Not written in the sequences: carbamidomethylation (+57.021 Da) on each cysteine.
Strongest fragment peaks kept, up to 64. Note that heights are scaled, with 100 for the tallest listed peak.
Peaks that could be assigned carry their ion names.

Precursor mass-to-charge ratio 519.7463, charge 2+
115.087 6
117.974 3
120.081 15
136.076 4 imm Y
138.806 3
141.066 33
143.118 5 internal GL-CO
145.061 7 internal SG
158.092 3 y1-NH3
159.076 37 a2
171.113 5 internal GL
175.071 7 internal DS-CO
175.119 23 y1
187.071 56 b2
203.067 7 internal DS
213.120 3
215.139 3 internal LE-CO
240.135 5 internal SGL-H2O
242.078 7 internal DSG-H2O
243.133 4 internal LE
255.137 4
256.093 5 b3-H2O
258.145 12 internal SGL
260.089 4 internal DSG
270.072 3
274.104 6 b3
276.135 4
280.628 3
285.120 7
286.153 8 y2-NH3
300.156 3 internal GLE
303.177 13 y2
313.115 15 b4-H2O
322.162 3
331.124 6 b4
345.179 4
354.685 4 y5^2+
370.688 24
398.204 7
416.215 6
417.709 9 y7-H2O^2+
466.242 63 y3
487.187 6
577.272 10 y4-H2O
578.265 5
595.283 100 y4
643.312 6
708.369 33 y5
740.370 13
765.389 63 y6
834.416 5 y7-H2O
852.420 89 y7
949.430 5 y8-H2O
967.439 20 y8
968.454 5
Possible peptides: {"ADSGLEYQR": "near certain"}
PTMs: none
Formula: C43H67N13O17
Error: +0.2 ppm
Bond coverage: 8 of 8
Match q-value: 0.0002
Protein: CAHS15 (RvY_16825-1, A0A1D1W0X5)
Taxon: Ramazzottius varieornatus

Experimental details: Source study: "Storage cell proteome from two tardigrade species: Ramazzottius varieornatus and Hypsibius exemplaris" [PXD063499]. Species listed for the study: Ramazzottius varieornatus and Hypsibius exemplaris. The sample: material: storage cells; treatment: starved 48 h. Cleavage enzyme: trypsin. Mass spectrometer: Orbitrap Exploris 480. Fragmentation method: HCD.